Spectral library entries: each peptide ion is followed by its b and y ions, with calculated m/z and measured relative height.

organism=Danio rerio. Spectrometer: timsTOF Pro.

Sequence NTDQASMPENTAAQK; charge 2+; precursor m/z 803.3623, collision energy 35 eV
<pre>
858.432;100 <y8>
617.253;80 <b6>
331.125;68 <b3>
518.293;68 <y5>
530.221;62 <b5>
761.379;45 <y7>
748.293;40 <b7>
459.183;38 <b4>
346.208;34 <y3>
417.246;33 <y4>
1147.541;25 <y11>
632.336;24 <y6>
1076.504;21 <y10>
275.171;18 <y2>
845.346;16 <b8>
1275.600;16 <y12>
989.472;15 <y9>
</pre>

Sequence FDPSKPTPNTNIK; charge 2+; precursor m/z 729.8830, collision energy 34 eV
<pre>
1012.579;100 <y9>
884.484;85 <y8>
686.383;68 <y6>
263.103;45 <b2>
360.155;36 <b3>
1085.526;36 <b10>
260.197;35 <y2>
1099.611;23 <y10>
1196.663;23 <y11>
447.187;21 <b4>
575.282;19 <b5>
1199.569;19 <b11>
672.335;13 <b6>
773.383;11 <b7>
787.431;9 <y7>
</pre>

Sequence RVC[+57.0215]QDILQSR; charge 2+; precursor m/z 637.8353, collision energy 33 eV
<pre>
616.378;100 <y5>
390.210;80 <y3>
859.463;79 <y7>
659.293;77 <b5>
503.294;76 <y4>
1013.520;68 <b8>
772.377;55 <b6>
731.405;52 <y6>
544.266;41 <b4>
885.461;33 <b7>
1100.552;30 <b9>
262.151;21 <y2>
1019.494;15 <y8>
1118.562;15 <y9>
416.207;14 <b3>
</pre>